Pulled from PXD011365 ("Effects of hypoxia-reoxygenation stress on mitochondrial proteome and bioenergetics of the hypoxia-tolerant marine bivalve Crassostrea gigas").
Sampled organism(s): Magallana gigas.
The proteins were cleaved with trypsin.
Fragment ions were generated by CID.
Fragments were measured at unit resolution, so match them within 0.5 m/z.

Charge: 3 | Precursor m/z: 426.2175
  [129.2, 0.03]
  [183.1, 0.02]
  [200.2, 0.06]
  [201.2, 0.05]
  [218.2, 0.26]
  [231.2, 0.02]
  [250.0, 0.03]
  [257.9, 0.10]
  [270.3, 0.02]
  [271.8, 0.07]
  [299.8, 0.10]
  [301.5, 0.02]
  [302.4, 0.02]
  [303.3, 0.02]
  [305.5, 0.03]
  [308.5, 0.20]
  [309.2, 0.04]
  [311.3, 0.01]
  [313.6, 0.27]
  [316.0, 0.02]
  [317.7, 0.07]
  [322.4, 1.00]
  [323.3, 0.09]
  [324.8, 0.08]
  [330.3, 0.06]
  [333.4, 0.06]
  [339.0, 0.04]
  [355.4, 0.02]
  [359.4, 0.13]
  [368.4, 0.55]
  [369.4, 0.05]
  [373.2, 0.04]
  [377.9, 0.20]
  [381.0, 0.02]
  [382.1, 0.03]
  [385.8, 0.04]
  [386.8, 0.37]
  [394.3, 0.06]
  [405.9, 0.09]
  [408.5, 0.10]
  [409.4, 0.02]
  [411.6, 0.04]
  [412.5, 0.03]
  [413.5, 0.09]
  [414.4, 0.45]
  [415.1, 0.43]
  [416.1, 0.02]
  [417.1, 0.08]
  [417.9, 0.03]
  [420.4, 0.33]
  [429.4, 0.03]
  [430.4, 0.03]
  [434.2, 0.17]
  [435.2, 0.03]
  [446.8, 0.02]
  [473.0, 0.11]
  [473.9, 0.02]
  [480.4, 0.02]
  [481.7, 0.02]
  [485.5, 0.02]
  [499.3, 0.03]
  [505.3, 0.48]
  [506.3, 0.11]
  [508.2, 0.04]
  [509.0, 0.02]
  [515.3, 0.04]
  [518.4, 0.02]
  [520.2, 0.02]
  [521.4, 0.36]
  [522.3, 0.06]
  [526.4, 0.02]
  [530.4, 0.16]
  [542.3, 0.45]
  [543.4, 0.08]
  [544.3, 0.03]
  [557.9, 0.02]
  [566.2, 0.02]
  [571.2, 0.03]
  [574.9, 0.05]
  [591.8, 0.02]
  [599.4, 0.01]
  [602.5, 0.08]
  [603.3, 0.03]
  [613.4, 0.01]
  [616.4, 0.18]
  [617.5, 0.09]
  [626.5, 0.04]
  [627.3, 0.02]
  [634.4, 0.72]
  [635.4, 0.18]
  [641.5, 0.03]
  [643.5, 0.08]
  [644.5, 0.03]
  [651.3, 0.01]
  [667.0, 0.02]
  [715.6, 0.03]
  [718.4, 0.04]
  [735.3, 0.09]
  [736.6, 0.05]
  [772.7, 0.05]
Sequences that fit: {"KDGQITEATDAK": 0.99}
Error: +0.0 ppm | Explained intensity: 61% | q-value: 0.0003 | Order taken from the database: D2-I5, A11-K12
Peak assignments: 218.2 = y2, 434.2 = y4, 505.3 = y5, 634.4 = y6, 317.7 = y6^2, 735.3 = y7, 368.4 = y7^2, 574.9 = y11^2, 542.3 = b5, 643.5 = b6, 322.4 = b6^2, 386.8 = b7^2, 473.0 = b9^2, 530.4 = b10^2, 616.4 = y6-H2O, 359.4 = y7-H2O^2, 377.9 = b7-H2O^2, 521.4 = b10-H2O^2, 420.4 = parent-H2O^3, 435.2 = y4 13C, 506.3 = y5 13C, 543.4 = b5 13C, 617.5 = y6-H2O 13C, 635.4 = y6 13C, 644.5 = b6 13C